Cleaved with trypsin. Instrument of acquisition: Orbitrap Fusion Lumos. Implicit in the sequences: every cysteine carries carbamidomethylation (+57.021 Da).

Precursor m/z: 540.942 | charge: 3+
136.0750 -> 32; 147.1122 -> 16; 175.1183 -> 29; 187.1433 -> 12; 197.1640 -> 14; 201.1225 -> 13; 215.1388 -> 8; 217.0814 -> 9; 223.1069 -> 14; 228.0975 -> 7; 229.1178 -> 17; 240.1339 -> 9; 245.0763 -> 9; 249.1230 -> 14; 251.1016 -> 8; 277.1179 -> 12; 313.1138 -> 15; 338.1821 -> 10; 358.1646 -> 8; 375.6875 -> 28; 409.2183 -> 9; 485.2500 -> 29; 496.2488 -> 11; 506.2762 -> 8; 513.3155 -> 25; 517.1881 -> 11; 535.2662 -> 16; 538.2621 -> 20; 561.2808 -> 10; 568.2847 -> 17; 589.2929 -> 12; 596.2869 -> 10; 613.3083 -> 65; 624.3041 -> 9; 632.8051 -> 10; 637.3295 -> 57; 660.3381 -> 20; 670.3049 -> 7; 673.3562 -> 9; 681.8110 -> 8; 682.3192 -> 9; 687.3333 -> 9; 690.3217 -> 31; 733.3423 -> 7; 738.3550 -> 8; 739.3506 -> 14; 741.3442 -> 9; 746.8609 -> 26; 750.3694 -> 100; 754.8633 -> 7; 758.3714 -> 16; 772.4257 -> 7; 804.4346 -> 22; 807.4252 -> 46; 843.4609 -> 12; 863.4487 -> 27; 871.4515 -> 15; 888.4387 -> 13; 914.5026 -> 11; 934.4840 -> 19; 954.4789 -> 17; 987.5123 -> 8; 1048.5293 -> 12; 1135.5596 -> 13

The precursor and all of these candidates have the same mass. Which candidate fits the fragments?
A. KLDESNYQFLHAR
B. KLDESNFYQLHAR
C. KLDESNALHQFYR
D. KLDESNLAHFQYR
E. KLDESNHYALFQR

The peptide is KLDESNALHQFYR (C).

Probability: 99%
Annotation: y5 750.3694, y4 613.3083, imm(Y) 136.0750, y11(2+) 690.3217, y3 485.2500, y1 175.1183, y5(2+) 375.6875, y6 863.4487, y12(2+) 746.8609, y7 934.4840, internal-LD 229.1178, y9(2+) 568.2847, p-17(3+) 535.2662, b7 758.3714, b8 871.4515, y9 1135.5596, internal-LD-28 201.1225, a8 843.4609, y8 1048.5293, b9-17(2+) 496.2488, y4-17 596.2869, y2 338.1821, y10(2+) 632.8051, b7-17 741.3442, y11-17(2+) isotope 682.3192, internal-DE 245.0763, internal-ES 217.0814, b6 687.3333, y11-17(2+) 681.8110, y12-17(2+) 738.3550, y5-17 733.3423, b6-17 670.3049